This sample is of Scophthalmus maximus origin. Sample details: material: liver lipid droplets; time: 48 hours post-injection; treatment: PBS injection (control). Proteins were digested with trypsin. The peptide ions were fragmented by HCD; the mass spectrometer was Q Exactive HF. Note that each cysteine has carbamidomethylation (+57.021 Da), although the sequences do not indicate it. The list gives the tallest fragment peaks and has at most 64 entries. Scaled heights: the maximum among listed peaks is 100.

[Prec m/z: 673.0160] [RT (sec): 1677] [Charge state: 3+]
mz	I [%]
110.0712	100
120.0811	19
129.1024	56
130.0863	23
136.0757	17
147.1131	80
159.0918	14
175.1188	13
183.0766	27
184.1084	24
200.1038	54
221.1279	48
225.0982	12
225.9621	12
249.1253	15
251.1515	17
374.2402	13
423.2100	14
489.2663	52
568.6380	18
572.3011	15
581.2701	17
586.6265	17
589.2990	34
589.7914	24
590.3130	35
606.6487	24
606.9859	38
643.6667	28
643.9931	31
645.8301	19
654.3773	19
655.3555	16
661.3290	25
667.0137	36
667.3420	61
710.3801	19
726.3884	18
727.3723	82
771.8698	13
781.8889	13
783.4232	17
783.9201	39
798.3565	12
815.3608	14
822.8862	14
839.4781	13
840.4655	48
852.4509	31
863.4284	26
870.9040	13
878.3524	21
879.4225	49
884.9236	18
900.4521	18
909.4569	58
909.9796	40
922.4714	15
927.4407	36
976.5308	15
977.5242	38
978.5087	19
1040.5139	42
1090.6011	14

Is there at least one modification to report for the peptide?
Reportable modification: yes; deamidation on N14.

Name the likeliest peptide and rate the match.
AQNHFDTIIHLHTN[Deamidated]NIK (strong, 90%) or AQNHFDTIIHLHTNN[Deamidated]IK (very weak, 10%)
Same sequence; the site is what is uncertain.

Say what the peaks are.
110.07 imm(H) | 120.08 imm(F) | 129.10 y1-18 | 130.09 y1-17 | 147.11 y1 | 183.08 b2-17 | 200.10 b2 | 251.15 internal-IH | 374.24 y3 | 489.27 y4 | 568.64 y14(3+) | 572.30 y5-18 | 589.30 b10(2+) | 590.31 y5 | 606.65 y15(3+) | 606.99 y15(3+) M+1 | 645.83 b11(2+) | 667.01 prec-18(3+) | 667.34 prec-17(3+) | 710.38 y12(2+) | 727.37 y6 | 783.92 y13(2+) | 840.47 y7 | 852.45 y14(2+) | 870.90 b15-17(2+) | 879.42 b15(2+) | 900.45 y15-18(2+) | 909.46 y15(2+) | 927.44 b8 | 977.52 y8 | 1040.51 b9 | 1090.60 y9